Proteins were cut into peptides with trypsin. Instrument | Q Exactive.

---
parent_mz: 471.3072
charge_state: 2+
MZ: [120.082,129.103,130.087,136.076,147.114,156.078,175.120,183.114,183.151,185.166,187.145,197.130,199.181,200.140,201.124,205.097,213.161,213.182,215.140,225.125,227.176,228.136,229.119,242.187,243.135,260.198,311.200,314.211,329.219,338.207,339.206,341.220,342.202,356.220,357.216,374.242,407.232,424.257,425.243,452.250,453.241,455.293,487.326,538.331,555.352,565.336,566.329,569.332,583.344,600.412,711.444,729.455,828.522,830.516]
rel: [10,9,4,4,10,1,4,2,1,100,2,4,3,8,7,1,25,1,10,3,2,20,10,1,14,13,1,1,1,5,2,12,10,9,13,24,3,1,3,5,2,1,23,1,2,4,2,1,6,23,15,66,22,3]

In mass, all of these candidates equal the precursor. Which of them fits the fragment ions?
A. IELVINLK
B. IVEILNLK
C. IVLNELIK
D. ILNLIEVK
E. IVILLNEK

Choice B (IVEILNLK). Ion matches (b and y): 8 for A, 10 for B, 6 for C, 4 for D and 4 for E.

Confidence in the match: almost certain, 99%
Fragment annotation: y1-H2O = 129.103; y1-NH3 = 130.087; y1 = 147.114; a2 = 185.166; internal-IL-CO = 199.181; internal-LN-CO = 200.140; internal-VE-CO = 201.124; b2 = 213.161; internal-EI-CO = 215.140; internal-EI-H2O = 225.125; internal-IL = 227.176; internal-LN = 228.136; internal-VE = 229.119; y2-H2O = 242.187; internal-EI = 243.135; y2 = 260.198; a3 = 314.211; internal-EIL-H2O = 338.207; internal-ILN = 341.220; b3 = 342.202; internal-EIL = 356.220; y3-NH3 = 357.216; y3 = 374.242; b4 = 455.293; y4 = 487.326; y5 = 600.412; y6-H2O = 711.444; y6 = 729.455; y7 = 828.522